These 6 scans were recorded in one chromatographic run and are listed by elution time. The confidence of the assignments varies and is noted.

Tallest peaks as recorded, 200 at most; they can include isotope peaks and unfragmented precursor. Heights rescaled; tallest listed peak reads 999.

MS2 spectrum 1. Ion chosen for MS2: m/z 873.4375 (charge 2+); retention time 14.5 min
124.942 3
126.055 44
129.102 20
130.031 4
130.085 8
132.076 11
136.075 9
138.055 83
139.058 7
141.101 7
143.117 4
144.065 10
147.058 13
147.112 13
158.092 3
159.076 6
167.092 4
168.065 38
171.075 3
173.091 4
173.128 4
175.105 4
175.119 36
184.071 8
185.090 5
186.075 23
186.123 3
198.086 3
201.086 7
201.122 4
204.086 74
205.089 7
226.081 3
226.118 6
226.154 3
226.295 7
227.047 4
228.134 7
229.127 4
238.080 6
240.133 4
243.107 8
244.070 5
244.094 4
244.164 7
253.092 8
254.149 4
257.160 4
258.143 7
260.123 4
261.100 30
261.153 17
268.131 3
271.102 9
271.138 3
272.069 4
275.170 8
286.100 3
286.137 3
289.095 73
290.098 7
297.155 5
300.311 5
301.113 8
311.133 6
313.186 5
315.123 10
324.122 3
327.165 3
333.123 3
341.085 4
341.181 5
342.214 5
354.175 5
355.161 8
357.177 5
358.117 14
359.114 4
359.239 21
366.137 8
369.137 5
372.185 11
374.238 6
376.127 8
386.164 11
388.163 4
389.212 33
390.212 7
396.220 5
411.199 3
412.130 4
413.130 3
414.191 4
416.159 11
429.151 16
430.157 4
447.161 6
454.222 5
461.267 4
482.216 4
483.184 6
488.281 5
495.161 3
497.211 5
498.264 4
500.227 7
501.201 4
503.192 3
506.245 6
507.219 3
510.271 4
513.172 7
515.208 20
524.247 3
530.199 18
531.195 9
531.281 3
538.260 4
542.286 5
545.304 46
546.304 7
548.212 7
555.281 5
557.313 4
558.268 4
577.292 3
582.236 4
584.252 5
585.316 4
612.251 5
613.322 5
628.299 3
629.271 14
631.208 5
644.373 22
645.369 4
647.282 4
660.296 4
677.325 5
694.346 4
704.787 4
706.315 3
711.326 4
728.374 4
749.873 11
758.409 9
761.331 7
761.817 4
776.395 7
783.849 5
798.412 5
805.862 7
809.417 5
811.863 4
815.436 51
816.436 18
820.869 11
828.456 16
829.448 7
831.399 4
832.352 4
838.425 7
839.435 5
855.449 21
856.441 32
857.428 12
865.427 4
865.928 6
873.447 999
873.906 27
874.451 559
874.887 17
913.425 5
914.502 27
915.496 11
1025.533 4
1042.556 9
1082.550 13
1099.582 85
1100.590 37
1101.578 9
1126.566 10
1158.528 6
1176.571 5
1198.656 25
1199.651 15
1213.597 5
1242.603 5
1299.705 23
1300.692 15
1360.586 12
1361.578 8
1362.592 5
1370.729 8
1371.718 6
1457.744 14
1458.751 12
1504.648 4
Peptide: NC(+71.04)SATVGQVGNVGVNQK
ID confidence: moderate
Other contenders: n/a
Labelled peaks:
129.102,y1-H2O
130.085,y1-NH3
147.112,y1
159.076,SA internal
173.091,AT internal
173.128,TV-CO internal
201.122,TV internal
228.134,QV internal
243.107,NQ internal
257.160,y2-H2O
258.143,y2-NH3
260.123,SAT internal
261.100,a2
271.138,VGN internal
272.069,b2-NH3
275.170,y2
289.095,b2
290.098,b2 isotope
333.123,C(+71.04)SA internal
358.117,b3-H2O
372.185,y3-NH3
376.127,b3
389.212,y3
390.212,y3 isotope
429.151,b4-H2O
430.157,b4-H2O isotope
447.161,b4
488.281,y4
530.199,b5-H2O
531.195,b5-NH3
545.304,y5
546.304,y5 isotope
548.212,b5
629.271,b6-H2O
644.373,y6
647.282,b6
758.409,y7
798.412,y8-NH3
815.436,y8
816.436,y8 isotope
832.352,b8
913.425,b9-H2O
914.502,y9
1025.533,y10-NH3
1042.556,y10
1082.550,y11-NH3
1099.582,y11
1100.590,y11 isotope
1198.656,y12
1199.651,y12 isotope
1299.705,y13
1370.729,y14
1457.744,y15
1458.751,y15 isotope

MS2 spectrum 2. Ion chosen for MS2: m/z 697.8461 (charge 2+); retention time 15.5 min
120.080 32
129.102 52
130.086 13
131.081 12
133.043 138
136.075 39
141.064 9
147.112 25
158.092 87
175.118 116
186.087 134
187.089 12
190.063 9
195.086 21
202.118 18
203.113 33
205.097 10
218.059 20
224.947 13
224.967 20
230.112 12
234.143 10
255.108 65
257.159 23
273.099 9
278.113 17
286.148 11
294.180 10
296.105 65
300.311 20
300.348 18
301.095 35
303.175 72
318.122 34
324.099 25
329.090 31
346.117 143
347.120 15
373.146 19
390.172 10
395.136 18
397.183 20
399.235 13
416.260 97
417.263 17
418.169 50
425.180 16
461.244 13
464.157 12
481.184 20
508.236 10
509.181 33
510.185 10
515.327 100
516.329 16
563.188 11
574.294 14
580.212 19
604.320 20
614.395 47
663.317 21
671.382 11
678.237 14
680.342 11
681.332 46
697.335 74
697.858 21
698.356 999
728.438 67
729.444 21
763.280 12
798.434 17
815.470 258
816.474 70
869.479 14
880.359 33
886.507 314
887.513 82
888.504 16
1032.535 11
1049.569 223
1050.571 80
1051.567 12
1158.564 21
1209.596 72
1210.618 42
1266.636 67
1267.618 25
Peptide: (+57.02)-AGC(+57.02)YASNVVIQR
ID confidence: moderate
Other contenders: n/a
Labelled peaks:
133.043,imm. C(cam)
136.075,imm. Y
158.092,a2
175.118,y1
186.087,b2
187.089,b2 isotope
190.063,GC(+57.02)-CO internal
218.059,GC(+57.02) internal
286.148,y2-NH3
296.105,C(+57.02)Y-CO internal
303.175,y2
318.122,a3
324.099,C(+57.02)Y internal
346.117,b3
347.120,b3 isotope
395.136,C(+57.02)YA internal
399.235,y3-NH3
416.260,y3
417.263,y3 isotope
481.184,a4
509.181,b4
510.185,b4 isotope
515.327,y4
516.329,y4 isotope
580.212,b5
614.395,y5
728.438,y6
729.444,y6 isotope
763.280,b7-H2O
815.470,y7
816.474,y7 isotope
869.479,y8-NH3
880.359,b8
886.507,y8
887.513,y8 isotope
1032.535,y9-NH3
1049.569,y9
1050.571,y9 isotope
1051.567,y9 2nd isotope
1209.596,y10

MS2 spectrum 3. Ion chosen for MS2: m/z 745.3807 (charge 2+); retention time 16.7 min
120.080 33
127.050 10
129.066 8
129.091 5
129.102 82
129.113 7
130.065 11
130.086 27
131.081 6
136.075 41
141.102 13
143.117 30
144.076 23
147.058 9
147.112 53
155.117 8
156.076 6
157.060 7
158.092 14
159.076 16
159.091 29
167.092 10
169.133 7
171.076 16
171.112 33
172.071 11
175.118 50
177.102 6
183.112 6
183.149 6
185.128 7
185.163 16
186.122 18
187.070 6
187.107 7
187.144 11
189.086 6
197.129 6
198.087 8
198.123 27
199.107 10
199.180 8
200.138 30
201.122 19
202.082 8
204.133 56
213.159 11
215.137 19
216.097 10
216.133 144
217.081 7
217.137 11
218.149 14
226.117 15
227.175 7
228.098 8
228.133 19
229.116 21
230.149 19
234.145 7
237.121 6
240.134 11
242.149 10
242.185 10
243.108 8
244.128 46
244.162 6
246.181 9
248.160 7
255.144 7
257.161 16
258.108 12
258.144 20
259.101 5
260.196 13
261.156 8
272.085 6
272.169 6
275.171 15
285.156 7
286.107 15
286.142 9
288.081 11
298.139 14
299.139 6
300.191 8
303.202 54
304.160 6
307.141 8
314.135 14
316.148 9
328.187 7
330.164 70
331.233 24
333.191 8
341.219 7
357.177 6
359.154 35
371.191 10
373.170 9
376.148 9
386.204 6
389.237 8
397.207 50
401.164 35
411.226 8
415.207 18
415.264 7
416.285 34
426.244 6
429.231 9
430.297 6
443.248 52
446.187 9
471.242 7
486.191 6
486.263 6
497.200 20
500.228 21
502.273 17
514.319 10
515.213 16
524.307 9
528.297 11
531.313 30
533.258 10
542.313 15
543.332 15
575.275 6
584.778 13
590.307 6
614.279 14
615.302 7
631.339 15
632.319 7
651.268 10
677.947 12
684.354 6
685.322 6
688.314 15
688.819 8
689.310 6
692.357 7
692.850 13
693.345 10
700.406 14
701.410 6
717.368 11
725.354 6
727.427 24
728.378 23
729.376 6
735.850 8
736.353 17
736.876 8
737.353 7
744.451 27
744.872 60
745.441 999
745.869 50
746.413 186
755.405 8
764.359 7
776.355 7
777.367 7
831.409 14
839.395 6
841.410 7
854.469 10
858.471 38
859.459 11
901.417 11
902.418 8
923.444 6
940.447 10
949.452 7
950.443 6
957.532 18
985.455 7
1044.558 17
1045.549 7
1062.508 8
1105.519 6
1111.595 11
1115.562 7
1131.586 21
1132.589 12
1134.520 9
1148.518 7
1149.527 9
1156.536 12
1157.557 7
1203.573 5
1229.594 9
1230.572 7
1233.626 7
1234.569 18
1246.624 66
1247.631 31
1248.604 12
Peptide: (+57.02)-SVDSSVINNQELK
ID confidence: weak
Other contenders: n/a
Labelled peaks:
129.102,y1-H2O
130.086,y1-NH3
147.112,y1
216.133,a2
217.137,a2 isotope
226.117,b2-H2O
242.185,y2-H2O
244.128,b2
260.196,y2
300.191,SVI internal
359.154,b3
371.191,QEL internal
389.237,y3
446.187,b4
486.191,NNQE internal
515.213,b5-H2O
614.279,b6-H2O
615.302,y11-NH3++
631.339,y5
841.410,b8-H2O
858.471,y7
957.532,y8
1044.558,y9
1131.586,y10
1132.589,y10 isotope
1229.594,y11-NH3
1246.624,y11
1247.631,y11 isotope

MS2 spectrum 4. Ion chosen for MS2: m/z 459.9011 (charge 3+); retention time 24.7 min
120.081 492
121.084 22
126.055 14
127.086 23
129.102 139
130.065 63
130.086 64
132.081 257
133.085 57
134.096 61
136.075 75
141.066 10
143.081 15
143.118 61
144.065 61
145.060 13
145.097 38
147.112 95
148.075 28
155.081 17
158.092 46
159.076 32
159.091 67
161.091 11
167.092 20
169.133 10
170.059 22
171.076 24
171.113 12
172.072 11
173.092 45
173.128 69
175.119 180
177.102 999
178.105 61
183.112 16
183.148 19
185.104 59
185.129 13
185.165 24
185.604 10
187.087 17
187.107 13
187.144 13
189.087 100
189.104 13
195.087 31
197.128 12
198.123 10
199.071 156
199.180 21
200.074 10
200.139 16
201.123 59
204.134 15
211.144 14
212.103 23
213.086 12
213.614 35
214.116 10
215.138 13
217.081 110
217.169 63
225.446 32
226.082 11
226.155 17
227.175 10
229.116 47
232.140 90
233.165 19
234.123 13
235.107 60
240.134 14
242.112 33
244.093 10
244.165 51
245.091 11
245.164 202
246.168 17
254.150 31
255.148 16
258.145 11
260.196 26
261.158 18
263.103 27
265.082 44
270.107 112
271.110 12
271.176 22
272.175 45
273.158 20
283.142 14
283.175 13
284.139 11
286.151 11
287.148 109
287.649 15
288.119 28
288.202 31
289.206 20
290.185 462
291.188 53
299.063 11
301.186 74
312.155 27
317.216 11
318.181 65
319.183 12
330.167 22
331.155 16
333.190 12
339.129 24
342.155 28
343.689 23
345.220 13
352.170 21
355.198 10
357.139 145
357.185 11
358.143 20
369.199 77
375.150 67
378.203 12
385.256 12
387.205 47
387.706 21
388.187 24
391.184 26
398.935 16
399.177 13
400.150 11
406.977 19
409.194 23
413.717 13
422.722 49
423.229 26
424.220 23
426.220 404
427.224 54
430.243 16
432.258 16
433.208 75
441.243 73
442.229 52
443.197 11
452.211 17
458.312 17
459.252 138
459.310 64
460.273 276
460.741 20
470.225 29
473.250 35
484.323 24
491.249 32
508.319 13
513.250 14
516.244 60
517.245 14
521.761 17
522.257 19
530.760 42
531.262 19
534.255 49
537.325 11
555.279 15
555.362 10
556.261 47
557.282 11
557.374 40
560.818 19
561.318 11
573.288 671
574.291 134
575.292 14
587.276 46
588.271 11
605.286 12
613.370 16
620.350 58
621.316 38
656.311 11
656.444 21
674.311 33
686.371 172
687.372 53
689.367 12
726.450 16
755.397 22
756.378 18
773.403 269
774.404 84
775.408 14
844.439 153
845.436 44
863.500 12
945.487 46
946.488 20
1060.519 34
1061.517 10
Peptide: (+57.02)-FIDTASIFGHGR
ID confidence: moderate
Other contenders: n/a
Labelled peaks:
120.081,imm. F
121.084,imm. F isotope
141.066,AS-H2O internal
145.097,TA-CO internal
155.081,TA-H2O internal
158.092,y1-NH3
159.076,AS internal
167.092,GH-CO internal
173.092,TA internal
173.128,SI-CO internal
175.119,y1
177.102,a1
178.105,a1 isotope
183.112,SI-H2O internal
185.104,y3++
185.604,y3++ isotope
189.087,DT-CO internal
195.087,GH internal
199.071,DT-H2O internal
200.074,DT-H2O internal isotope
201.123,SI internal
213.614,y4++
214.116,y4++ isotope
217.081,DT internal
229.116,ID internal
232.140,y2
233.165,IF-CO internal
261.158,IF internal
270.107,DTA-H2O internal
271.110,DTA-H2O internal isotope
287.148,y5++
287.649,y5++ isotope
288.119,DTA internal
290.185,a2
291.188,a2 isotope
312.155,IDT-H2O internal
318.181,b2
319.183,b2 isotope
330.167,IDT internal
342.155,FGH internal
343.689,y6++
352.170,y3-NH3
369.199,y3
375.150,DTAS internal
378.203,y7-H2O++
387.205,y7++
387.706,y7++ isotope
399.177,FGHG internal
409.194,y4-NH3
413.717,y8-H2O++
422.722,y8++
426.220,y4
427.224,y4 isotope
433.208,b3
473.250,y9++
516.244,b4-H2O
517.245,b4-H2O isotope
521.761,y10-H2O++
530.760,y10++
531.262,y10++ isotope
534.255,b4
556.261,y5-NH3
573.288,y5
574.291,y5 isotope
575.292,y5 2nd isotope
587.276,b5-H2O
605.286,b5
674.311,b6-H2O
686.371,y6
687.372,y6 isotope
755.397,y7-H2O
756.378,y7-NH3
773.403,y7
774.404,y7 isotope
775.408,y7 2nd isotope
844.439,y8
845.436,y8 isotope
945.487,y9
946.488,y9 isotope
1060.519,y10
1061.517,y10 isotope

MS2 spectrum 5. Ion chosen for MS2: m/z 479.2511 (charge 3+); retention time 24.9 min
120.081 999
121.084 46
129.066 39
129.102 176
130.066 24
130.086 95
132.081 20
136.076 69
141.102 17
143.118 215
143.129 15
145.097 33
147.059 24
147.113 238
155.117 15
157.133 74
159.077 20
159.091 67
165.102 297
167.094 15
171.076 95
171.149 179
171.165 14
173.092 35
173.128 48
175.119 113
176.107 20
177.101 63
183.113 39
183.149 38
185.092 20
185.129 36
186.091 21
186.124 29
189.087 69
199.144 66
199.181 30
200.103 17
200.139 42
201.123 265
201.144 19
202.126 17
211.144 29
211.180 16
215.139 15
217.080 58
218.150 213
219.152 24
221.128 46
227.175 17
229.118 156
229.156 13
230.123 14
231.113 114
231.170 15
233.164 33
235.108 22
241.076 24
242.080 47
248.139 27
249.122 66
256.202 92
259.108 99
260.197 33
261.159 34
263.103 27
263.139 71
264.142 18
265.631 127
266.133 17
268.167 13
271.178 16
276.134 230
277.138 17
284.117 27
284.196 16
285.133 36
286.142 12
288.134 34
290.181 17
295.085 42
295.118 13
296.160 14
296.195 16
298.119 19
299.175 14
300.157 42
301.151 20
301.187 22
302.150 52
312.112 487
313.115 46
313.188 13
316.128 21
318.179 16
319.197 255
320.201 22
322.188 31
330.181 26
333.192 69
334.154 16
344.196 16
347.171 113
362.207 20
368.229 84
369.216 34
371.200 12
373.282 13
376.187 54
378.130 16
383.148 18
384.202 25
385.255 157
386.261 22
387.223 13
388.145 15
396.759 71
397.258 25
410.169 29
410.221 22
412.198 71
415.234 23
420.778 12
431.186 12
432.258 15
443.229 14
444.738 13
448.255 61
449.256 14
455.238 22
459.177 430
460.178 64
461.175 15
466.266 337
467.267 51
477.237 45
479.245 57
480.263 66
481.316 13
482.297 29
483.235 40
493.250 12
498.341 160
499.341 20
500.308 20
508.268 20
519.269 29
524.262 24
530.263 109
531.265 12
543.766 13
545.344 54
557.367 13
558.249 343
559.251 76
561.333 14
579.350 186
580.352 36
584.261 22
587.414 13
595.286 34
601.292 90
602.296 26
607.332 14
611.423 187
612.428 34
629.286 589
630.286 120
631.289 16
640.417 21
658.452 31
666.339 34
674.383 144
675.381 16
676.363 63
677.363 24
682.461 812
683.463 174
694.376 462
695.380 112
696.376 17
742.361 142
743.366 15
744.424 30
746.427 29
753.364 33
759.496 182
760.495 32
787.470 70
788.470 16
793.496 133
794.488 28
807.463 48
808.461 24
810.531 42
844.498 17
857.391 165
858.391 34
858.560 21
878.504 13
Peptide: C(+71.04)HFVAIDIFTAK
ID confidence: moderate
Other contenders: n/a
Labelled peaks:
120.081,imm. F
121.084,imm. F isotope
129.102,y1-H2O
130.086,y1-NH3
145.097,TA-CO internal
147.059,a1
147.113,y1
157.133,AI-CO internal
173.092,TA internal
185.129,AI internal
200.139,y2-H2O
201.123,y2-NH3
202.126,y2-NH3 isotope
218.150,y2
219.152,y2 isotope
221.128,FT-CO internal
229.118,ID internal
230.123,ID internal isotope
231.113,FT-H2O internal
233.164,IF-CO internal
249.122,FT internal
261.159,IF internal
284.117,a2
284.196,VAI internal
285.133,HF internal
290.181,y5++
300.157,AID internal
301.187,y3-H2O
312.112,b2
313.115,b2 isotope
318.179,FVA internal
319.197,y3
320.201,y3 isotope
344.196,IFT-H2O internal
362.207,IFT internal
376.187,DIF internal
384.202,HFV internal
431.186,a3
448.255,y4-H2O
449.256,y4-H2O isotope
455.238,HFVA internal
459.177,b3
460.178,b3 isotope
466.266,y4
467.267,y4 isotope
477.237,DIFT internal
558.249,b4
559.251,b4 isotope
561.333,y5-H2O
579.350,y5
580.352,y5 isotope
601.292,a5
602.296,a5 isotope
629.286,b5
630.286,b5 isotope
631.289,b5 2nd isotope
676.363,y6-H2O
677.363,y6-H2O isotope
694.376,y6
695.380,y6 isotope
807.463,y7
808.461,y7 isotope
857.391,b7
858.391,b7 isotope
878.504,y8

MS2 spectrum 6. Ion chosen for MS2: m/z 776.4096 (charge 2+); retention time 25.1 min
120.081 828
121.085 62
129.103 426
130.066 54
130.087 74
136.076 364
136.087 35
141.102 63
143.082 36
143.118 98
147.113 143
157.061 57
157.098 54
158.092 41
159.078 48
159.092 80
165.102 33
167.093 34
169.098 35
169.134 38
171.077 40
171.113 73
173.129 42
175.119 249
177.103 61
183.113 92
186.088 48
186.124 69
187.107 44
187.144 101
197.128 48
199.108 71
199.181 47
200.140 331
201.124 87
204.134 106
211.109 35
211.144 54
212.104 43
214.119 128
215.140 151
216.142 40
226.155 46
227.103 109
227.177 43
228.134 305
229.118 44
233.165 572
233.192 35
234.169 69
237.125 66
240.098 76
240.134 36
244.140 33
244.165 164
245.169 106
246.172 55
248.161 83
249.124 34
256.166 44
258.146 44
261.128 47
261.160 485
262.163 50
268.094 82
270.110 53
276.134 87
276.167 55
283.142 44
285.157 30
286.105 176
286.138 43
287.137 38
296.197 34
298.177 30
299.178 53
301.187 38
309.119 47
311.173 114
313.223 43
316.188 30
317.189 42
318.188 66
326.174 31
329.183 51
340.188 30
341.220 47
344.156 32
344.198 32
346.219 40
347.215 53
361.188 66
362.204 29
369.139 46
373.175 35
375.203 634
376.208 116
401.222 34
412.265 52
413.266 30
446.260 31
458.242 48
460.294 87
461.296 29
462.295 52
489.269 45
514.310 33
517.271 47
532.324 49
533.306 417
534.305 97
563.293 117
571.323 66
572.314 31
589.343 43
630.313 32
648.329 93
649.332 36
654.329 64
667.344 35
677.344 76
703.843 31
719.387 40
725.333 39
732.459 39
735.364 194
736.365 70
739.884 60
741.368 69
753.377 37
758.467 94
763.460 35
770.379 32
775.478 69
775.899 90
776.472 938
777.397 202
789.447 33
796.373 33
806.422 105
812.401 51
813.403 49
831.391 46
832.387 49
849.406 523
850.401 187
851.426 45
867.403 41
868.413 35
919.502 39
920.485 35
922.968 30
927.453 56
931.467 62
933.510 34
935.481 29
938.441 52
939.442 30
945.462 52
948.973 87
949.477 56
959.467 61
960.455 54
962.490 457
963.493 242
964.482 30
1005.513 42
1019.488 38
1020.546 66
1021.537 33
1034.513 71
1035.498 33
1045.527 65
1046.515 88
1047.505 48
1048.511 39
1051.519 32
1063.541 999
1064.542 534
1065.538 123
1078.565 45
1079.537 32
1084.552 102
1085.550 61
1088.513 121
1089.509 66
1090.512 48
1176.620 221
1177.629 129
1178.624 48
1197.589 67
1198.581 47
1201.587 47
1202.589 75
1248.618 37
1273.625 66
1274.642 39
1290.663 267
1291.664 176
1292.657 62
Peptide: FLNITLNSDGSLTR at M+1
ID confidence: very strong
Other contenders: n/a
Formula: C67H111N19O23
Matched intensity: 49%
Backbone bonds with an ion: 10 of 13
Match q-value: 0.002
Labelled peaks:
120.081,imm. F
121.085,imm. F isotope
158.092,y1-NH3
173.129,SL-CO internal
175.119,y1
183.113,SL-H2O internal
187.144,IT-CO internal
197.128,IT-H2O internal
200.140,LN-CO internal
201.124,SL internal
215.140,IT internal
216.142,IT internal isotope
228.134,LN internal
233.165,a2
234.169,a2 isotope
240.134,GSL-H2O internal
258.146,GSL internal
261.160,b2
262.163,b2 isotope
276.167,y2
311.173,NIT-H2O internal
329.183,NIT internal
341.220,LNI internal
375.203,b3
376.208,b3 isotope
533.306,y5
534.305,y5 isotope
571.323,b5-H2O
572.314,b5-NH3
648.329,y6
649.332,y6 isotope
735.364,y7
736.365,y7 isotope
831.391,y8-H2O
832.387,y8-NH3
849.406,y8
945.462,y9-NH3
962.490,y9
963.493,y9 isotope
1045.527,y10-H2O
1046.515,y10-NH3
1063.541,y10
1064.542,y10 isotope
1065.538,y10 2nd isotope
1176.620,y11
1177.629,y11 isotope
1178.624,y11 2nd isotope
1290.663,y12
1291.664,y12 isotope
1292.657,y12 2nd isotope

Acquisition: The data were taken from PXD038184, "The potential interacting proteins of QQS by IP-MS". Species sampled: Arabidopsis thaliana. The study looks for proteins that interact with QQS during Arabidopsis pollen development. Anther proteins from wild type and from plants overexpressing tagged QQS (35S:QQS-Flag or 35S:QQS-GFP) at flower stages 12-15 were immunoprecipitated with anti-Flag or GFP-Trap beads and analysed by mass spectrometry. Enzyme used for proteolysis: trypsin. Which instrument and fragmentation? LTQ and HCD.